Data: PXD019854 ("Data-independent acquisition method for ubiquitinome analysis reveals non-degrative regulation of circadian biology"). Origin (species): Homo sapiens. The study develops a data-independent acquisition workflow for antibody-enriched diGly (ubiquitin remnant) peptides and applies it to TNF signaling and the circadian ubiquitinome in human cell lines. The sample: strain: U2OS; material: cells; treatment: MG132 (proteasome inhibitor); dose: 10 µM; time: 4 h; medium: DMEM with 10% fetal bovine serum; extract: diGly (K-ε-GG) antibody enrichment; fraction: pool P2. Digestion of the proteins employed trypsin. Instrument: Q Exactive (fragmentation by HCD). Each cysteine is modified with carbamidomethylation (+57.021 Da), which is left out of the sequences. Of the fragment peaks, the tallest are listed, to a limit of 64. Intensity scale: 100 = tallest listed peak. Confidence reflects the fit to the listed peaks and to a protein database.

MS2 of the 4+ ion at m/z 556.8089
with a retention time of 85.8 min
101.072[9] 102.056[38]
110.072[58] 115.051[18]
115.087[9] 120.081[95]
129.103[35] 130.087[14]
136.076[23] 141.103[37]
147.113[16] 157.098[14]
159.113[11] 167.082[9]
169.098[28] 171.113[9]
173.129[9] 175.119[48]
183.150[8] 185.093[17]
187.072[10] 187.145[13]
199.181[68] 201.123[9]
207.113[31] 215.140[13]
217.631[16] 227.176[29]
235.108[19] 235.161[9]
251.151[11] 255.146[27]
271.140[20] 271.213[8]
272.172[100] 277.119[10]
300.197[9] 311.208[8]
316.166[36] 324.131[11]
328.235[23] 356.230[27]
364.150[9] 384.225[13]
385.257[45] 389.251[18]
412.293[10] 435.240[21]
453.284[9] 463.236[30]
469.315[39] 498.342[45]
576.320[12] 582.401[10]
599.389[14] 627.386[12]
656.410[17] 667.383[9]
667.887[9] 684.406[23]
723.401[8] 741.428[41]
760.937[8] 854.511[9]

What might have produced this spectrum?
PAFFLESVDAHLQIGPLK[GG]K
Confidence: confident, 99%

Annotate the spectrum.
immonium F (120.081) | immonium H (110.072) | immonium E (102.056) | a2 (141.103) | b3 (316.166) | y1-H2O (129.103) | b4 (463.236) | b2 (169.098) | a4 (435.240) | y2 (389.251) | y5 (656.410) | y1 (147.113) | y1-NH3 (130.087) | y4 (599.389) | b5 (576.320) | int. DAH (324.131) | immonium Q (101.072) | y11++ isotope (667.887) | y11++ (667.383) | y4++ (300.197) | int. PLK[GG] (453.284)

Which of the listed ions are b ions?
b2, b3, b4 and b5.

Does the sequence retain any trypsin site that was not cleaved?
Missed sites: 0.

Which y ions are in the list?
y1, y2, y4, y5 and y11.